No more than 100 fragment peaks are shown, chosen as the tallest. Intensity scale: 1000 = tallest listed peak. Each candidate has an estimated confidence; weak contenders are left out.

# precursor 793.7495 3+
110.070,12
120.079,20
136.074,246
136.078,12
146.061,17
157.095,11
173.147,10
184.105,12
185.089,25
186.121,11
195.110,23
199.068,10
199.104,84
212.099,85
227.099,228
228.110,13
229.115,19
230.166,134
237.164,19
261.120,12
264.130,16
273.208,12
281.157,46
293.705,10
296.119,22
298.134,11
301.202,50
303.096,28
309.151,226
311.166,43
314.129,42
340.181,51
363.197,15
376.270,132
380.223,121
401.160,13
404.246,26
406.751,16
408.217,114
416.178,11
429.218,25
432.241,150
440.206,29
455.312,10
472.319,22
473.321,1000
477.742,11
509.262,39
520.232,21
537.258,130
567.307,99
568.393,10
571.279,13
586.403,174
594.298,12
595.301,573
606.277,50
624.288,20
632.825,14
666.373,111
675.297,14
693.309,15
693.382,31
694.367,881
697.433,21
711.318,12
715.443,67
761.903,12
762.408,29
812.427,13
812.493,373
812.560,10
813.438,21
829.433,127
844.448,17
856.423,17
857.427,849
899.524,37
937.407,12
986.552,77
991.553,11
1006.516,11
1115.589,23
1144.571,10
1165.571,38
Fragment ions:
376.270 y1
473.321 y2
237.164 y2^2
586.403 y3
293.705 y3^2
715.443 y4
812.493 y5
406.751 y5^2
899.524 y6
986.552 y7
1115.589 y8
761.903 y12^2
301.202 b1
432.241 b2
595.301 b3
694.367 b4
857.427 b5
1165.571 b8
455.312 y2-18
568.393 y3-18
697.433 y4-18
273.208 a1
404.246 a2
567.307 a3
666.373 a4
829.433 a5
157.095 int. SP-28
184.105 int. PN-28
185.089 int. SP
195.110 int. PP
199.104 int. PE-28
212.099 int. PN
227.099 int. PE
229.115 int. VE
261.120 int. YP
296.119 int. SPE-18
309.151 int. PPN
311.166 int. PNV
314.129 int. SPE
340.181 int. PEL
401.160 int. ESSP
408.217 int. PPNV
440.206 int. PNVE
537.258 int. PPNVE
624.288 int. PPNVES
136.074 Y immonium
230.166 cleaved tag
Top hit: (tmt)-AMYVYPPNVESSPELPK(tmt), 99%
Modified residues: a TMT 6/10/11-plex tag on the N-terminus and a TMT 6/10/11-plex tag on K17; Elemental formula: C104[13C]8H173N21[15N]2O31S; Precursor error: -13.9 ppm; Explained intensity: 89%; Cleavages seen: 14 of 16; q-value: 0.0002; Measured neutral mass: 2378.227 Da; Order taken from the database: P6-N8

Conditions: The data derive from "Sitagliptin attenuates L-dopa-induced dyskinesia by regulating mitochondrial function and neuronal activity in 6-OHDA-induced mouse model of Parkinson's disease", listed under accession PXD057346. The analysed material came from Mus musculus. The sample: run type: fraction series; material: striatum; mixed conditions: vehicle + L-dopa and sitagliptin + L-dopa; fraction: fraction 03. The proteins were cleaved with trypsin. Mass spectrometer: Orbitrap Exploris 240. Fragmentation method: HCD.